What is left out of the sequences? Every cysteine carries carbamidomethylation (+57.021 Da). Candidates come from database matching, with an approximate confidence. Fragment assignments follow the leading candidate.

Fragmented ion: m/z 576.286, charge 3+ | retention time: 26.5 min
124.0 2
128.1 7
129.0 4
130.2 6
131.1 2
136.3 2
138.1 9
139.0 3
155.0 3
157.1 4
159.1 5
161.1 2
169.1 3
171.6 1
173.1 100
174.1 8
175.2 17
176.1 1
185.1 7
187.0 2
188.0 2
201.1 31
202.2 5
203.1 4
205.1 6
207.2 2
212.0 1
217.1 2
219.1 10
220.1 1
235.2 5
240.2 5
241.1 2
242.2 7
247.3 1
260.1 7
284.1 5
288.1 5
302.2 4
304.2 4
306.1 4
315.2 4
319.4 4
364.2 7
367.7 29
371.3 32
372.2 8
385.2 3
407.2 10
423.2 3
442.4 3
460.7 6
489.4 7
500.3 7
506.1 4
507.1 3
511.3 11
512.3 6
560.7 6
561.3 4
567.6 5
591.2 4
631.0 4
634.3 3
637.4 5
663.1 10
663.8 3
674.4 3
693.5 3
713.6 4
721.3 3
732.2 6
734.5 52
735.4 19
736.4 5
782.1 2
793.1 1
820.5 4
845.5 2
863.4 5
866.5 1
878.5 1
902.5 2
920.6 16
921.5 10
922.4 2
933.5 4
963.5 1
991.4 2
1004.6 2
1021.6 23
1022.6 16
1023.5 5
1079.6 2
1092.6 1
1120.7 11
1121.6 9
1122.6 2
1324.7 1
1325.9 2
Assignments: 173.1: a2 | 734.5: y6 | 371.3: y3 | 201.1: b2 | 367.7: y6^2+ | 1021.6: y9 | 735.4: y6 isotope | 175.2: y1 | 920.6: y8 | 1022.6: y9 isotope | 511.3: y9^2+ | 1120.7: y10 | 921.5: y8 isotope | 663.1: y12^2+ | 138.1: y2^2+ | 1121.6: y10 isotope | 372.2: y3 isotope | 500.3: y4 | 637.4: y5 | 863.4: y7 | 302.2: b3 | 713.6: y13^2+ | 634.3: y11^2+ | 385.2: b4-H2O | 902.5: y8-H2O | 1324.7: y12
Sequence: TVTTGM(ox)VTGEPHEPVR
Match probability: 99%
Other contenders: nothing close
Mods: oxidation on M6
Formula: C72H119N21O26S
Theoretical neutral mass: 1725.8356 Da
Bond coverage: 14 of 15
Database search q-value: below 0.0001

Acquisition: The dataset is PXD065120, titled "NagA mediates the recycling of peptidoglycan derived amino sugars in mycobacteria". The material is from Mycolicibacterium smegmatis. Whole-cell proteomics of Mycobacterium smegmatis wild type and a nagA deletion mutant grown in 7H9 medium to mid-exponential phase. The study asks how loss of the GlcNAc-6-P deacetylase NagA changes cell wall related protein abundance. Protein digestion was performed with trypsin. Data acquired on Orbitrap Fusion. Fragment tolerance: 0.5 m/z.